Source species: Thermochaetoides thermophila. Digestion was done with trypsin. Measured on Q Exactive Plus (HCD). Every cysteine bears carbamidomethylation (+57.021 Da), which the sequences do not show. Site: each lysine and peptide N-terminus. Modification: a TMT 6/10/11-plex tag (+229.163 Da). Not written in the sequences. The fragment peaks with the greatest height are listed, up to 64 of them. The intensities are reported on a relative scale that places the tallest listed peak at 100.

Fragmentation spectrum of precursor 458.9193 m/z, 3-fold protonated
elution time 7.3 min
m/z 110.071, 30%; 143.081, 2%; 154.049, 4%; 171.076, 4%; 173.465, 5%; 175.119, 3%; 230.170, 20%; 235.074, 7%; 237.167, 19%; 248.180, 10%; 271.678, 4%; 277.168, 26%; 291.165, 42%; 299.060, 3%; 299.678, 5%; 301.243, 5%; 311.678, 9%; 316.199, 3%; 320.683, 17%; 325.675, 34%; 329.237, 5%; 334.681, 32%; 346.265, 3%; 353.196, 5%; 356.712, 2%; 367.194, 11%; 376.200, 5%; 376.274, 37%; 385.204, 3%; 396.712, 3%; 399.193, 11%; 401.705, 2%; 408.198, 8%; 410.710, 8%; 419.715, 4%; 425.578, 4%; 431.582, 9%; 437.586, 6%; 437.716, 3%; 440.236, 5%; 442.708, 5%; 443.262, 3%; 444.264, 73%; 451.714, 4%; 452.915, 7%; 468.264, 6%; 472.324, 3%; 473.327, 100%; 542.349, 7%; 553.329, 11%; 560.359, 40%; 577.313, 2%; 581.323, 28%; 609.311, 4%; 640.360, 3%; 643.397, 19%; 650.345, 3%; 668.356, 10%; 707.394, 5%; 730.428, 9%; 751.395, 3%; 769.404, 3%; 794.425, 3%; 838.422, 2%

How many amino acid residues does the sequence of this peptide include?
8 amino acid residues.

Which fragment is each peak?
376.274,y1+
473.327,y2+
237.167,y2++
560.359,y3+
707.394,y4+
794.425,y5+
329.237,b1+
444.264,b2+
581.323,b3+
291.165,b3++
668.356,b4+
334.681,b4++
408.198,b5++
451.714,b6++
542.349,y3-H2O+
271.678,y3-H2O++
643.397,y4-CH4SO+
730.428,y5-CH4SO+
650.345,b4-H2O+
325.675,b4-H2O++
751.395,b5-CH4SO+
399.193,b5-H2O++
838.422,b6-CH4SO+
442.708,b6-H2O++
301.243,a1+
553.329,a3+
640.360,a4+
437.586,parent-CH4SO+++
452.915,parent-H2O+++
235.074,internal-SM[Oxidation]
110.071,imm(H)
230.170,whole tag

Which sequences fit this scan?
VDHSM[Oxidation]SPK
Reliability: secure
Close rivals: none close